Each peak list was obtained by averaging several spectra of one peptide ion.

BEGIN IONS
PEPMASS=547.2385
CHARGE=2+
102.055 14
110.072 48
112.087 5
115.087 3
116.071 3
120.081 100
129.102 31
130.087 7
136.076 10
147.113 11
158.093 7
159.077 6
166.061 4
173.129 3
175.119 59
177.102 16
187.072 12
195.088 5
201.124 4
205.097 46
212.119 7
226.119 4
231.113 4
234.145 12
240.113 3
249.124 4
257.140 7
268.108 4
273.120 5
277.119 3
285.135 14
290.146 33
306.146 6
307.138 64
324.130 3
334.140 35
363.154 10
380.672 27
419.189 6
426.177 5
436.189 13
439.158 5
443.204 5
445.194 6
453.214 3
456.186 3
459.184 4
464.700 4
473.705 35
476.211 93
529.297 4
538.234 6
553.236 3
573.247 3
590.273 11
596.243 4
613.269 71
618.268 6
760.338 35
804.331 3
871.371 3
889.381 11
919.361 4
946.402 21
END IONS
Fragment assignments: 175.119 y1 | 290.146 y2 | 419.189 y3 | 476.211 y4 | 613.269 y5 | 307.138 y5 2+ | 760.338 y6 | 380.672 y6 2+ | 889.381 y7 | 445.194 y7 2+ | 946.402 y8 | 473.705 y8 2+ | 205.097 b2 | 334.140 b3 | 618.268 b5 | 804.331 b7 | 919.361 b8 | 158.093 y1-NH3 | 273.120 y2-NH3 | 459.184 y4-NH3 | 596.243 y5-NH3 | 871.371 y7-H2O | 436.189 y7-H2O 2+ | 464.700 y8-H2O 2+ | 177.102 a2 | 306.146 a3 | 590.273 a5 | 538.234 precursor-H2O 2+ | 159.077 int GE-CO | 187.072 int GE | 195.088 int HG | 249.124 int EF-CO | 257.140 int FH-CO | 277.119 int EF | 285.135 int FH | 324.130 int HGE | 439.158 int HGED | 102.055 imm(E) | 110.072 imm(H) | 112.087 imm(R-NH3) | 120.081 imm(F)
Call: FGEFHGEDR
Probability correct: 99%
Competing matches: nothing close
Modifications: none | Intensity explained: 85% | Order not shown by the fragments: none

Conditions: The sample derives from Escherichia coli. The data were collected using HCD fragmentation.